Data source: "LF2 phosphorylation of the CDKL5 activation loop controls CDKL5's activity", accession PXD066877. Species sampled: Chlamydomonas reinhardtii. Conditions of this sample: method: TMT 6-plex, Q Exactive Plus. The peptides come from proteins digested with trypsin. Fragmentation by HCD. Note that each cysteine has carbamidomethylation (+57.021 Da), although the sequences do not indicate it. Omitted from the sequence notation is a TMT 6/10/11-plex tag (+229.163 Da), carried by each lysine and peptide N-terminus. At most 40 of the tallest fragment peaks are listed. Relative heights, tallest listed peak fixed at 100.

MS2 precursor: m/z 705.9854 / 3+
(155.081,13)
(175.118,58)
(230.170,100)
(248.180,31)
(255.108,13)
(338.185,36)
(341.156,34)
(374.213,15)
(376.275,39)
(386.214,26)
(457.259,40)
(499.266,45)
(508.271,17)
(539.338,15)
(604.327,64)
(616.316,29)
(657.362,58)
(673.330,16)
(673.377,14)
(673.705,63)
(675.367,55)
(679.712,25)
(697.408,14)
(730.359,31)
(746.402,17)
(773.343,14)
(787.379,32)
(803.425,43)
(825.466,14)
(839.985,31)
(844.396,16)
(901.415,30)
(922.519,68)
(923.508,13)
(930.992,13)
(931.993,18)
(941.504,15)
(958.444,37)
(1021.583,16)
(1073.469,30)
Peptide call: S[+79.9663]ASFAAGAAN[+0.9840]GGGGGGGGGAAQR
Certainty: strong, 90%
Monoisotopic mass: 2114.9334 Da
Precursor error: +0.5 ppm
Matched intensity: 46%
Bonds covered: 9 of 22
Matched peaks: 230.17: intact tag, 604.33: b4-98, 175.12: y1, 675.37: b5-98, 803.43: b7-98, 457.26: b3-98, 958.44: y13, 787.38: y10, 730.36: y9, 1073.47: y14, 616.32: y7, 746.40: b6-98, 673.33: y8, 374.21: y3, 773.34: b5